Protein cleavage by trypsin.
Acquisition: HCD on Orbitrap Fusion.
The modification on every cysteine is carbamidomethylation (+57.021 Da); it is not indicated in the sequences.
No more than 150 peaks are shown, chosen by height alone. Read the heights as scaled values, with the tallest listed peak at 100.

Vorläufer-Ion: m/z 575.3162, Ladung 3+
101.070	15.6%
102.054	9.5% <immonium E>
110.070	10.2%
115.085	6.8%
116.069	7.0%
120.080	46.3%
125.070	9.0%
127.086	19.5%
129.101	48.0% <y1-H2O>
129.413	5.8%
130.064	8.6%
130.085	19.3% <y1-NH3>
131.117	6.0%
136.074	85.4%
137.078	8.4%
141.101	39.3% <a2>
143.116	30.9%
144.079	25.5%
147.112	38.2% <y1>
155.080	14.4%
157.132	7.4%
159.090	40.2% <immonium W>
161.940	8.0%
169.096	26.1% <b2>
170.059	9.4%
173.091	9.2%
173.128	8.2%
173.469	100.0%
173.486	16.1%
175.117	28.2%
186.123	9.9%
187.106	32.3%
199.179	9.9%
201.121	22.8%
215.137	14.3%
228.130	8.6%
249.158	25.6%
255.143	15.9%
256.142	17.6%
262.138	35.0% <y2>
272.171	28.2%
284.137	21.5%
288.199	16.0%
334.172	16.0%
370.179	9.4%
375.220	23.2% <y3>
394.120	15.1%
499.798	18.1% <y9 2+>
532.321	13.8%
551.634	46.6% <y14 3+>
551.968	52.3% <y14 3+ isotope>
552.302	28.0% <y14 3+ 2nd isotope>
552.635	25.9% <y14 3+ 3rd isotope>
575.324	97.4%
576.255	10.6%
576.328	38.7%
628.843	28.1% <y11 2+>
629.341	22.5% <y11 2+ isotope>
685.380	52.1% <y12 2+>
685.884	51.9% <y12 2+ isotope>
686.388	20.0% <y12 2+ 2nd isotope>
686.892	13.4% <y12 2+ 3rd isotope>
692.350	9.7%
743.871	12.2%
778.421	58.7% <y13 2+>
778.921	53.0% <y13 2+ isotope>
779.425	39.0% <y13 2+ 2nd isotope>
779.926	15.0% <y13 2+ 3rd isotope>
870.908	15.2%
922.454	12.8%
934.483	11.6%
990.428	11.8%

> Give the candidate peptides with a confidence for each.
APWLEETRAPVVLDK
Conf.: 99%